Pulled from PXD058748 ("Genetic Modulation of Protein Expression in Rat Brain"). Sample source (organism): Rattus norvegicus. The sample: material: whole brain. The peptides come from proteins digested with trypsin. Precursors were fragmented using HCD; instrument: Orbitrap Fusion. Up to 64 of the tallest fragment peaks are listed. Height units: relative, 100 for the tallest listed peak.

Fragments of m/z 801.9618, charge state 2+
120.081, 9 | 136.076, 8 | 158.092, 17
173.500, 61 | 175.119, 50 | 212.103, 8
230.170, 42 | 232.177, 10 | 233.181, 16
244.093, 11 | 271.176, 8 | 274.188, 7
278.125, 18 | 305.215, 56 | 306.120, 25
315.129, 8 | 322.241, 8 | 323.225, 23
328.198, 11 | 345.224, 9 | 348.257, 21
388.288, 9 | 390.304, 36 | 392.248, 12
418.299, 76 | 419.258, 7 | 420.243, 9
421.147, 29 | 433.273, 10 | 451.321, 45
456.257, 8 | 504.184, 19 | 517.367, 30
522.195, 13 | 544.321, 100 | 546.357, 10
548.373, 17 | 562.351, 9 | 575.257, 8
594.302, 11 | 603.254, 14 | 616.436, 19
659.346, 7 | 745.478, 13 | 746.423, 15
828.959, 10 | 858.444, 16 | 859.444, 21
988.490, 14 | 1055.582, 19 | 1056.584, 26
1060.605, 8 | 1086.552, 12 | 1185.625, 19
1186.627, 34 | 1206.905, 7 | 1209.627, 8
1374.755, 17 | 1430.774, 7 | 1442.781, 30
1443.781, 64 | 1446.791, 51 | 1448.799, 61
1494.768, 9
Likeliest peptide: (+304.21)-IVVEAQDAQGLR - 0.99
Elemental formula: C63[13C]7H120N18[15N]2O22
Theoretical neutral mass: 1601.9062 Da
Precursor mass error: +1.8 ppm
Explained intensity: 36%
Bonds covered: 8 of 11
Residues the ladder does not order: A5-Q6, A8-Q9, G10-L11
Fragment ions: 175.119 (y1), 345.224 (y3), 544.321 (y5), 659.346 (y6), 858.444 (y8), 1086.552 (y10), 1185.625 (y11), 418.299 (b1), 517.367 (b2), 616.436 (b3), 745.478 (b4), 158.092 (y1-NH3), 271.176 (y2-NH3), 328.198 (y3-NH3), 456.257 (y4-NH3), 390.304 (a1), 315.129 (internal AQD), 305.215 (intact tag)